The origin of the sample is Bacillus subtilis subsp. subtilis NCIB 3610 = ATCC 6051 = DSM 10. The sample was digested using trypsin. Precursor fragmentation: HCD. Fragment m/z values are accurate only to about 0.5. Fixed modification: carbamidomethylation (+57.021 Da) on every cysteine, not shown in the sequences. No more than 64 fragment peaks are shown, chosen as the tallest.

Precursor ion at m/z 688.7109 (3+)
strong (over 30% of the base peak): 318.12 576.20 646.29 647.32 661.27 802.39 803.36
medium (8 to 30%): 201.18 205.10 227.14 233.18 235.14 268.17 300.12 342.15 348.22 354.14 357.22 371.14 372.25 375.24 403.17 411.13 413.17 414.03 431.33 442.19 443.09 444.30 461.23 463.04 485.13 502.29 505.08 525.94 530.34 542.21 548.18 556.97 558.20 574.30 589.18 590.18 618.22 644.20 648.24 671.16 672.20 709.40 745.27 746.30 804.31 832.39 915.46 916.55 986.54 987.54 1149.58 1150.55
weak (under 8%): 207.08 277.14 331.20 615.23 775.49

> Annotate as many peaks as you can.
205.10 = b2, 300.12 = b3-H2O, 318.12 = b3, 354.14 = y3-NH3, 371.14 = y3, 403.17 = a4, 413.17 = b4-H2O, 431.33 = b4, 442.19 = y4, 443.09 = y4 iso1, 589.18 = y5, 646.29 = y6, 647.32 = y6 iso1, 745.27 = b7 or y7, 802.39 = y8, 803.36 = y8 iso1, 915.46 = y9, 916.55 = y9 iso1, 986.54 = y10, 1149.58 = y11 or b11

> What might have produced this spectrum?
1. GFIIGCPVAYALGVGFAPVR (0.99)

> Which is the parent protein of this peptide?
Adenine phosphoribosyltransferase (apt, O34443), residues 59 to 78.